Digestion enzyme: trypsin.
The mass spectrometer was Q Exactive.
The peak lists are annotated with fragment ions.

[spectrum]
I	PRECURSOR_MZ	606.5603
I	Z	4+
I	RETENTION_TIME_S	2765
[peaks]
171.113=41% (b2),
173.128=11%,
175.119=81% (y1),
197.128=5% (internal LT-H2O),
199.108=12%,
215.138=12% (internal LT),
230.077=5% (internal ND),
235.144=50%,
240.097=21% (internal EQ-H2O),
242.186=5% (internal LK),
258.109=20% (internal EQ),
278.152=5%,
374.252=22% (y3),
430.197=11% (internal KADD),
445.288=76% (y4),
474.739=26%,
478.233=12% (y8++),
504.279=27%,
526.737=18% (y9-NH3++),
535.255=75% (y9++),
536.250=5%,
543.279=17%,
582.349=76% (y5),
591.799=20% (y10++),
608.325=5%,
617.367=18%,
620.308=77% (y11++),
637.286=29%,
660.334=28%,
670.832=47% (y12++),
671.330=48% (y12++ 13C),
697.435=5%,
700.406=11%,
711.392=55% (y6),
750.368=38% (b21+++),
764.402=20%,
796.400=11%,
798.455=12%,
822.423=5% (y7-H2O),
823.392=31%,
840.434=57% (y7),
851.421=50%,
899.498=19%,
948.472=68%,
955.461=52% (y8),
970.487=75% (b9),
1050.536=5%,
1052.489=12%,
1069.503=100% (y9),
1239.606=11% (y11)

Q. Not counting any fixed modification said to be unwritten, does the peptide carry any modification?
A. None.

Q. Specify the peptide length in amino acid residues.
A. Length: 22 residues.

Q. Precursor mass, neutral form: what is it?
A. 2422.212 Da, i.e. (m/z − 1.00728) × 4.

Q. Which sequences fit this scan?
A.
* GLEQLKADDLTGINDEEHAAKR 99%

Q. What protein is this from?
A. TSA1-like protein (NAI2, Q9LSB4), residues 203 to 224; the same sequence is also encoded elsewhere (other genes: 1).